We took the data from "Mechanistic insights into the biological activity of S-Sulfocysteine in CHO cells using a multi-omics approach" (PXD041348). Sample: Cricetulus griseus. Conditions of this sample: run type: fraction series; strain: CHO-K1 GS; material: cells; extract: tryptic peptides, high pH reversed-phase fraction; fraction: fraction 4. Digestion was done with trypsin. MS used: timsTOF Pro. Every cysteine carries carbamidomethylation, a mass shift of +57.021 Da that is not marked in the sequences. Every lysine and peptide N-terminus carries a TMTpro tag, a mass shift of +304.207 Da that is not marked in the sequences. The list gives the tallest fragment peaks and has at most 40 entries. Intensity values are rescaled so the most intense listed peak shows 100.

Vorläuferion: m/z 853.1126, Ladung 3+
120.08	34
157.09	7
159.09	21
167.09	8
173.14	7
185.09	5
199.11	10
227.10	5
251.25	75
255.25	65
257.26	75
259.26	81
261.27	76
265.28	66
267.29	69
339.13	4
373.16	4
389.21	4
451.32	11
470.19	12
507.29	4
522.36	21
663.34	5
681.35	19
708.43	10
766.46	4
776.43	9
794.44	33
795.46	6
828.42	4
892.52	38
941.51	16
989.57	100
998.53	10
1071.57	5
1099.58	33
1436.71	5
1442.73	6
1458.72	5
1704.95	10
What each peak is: 120.08: imm(F) | 159.09: imm(W) | 451.32: y1 | 470.19: internal PEEN | 507.29: b2 | 522.36: y2 | 663.34: b4-H2O | 681.35: b4 | 708.43: y3 | 776.43: b5-H2O | 794.44: b5 | 795.46: y4 | 892.52: y5 | 941.51: b6 | 989.57: y6 | 998.53: b7 | 1099.58: b8 | 1436.71: b11-H2O
Putative peptide: MASSIFGTPEENPPSWAK
Chance of being right: 99%
Elemental formula: C103[13C]14H179N23[15N]4O34S
Error: -0.8 ppm
Observed mass: 2556.316 Da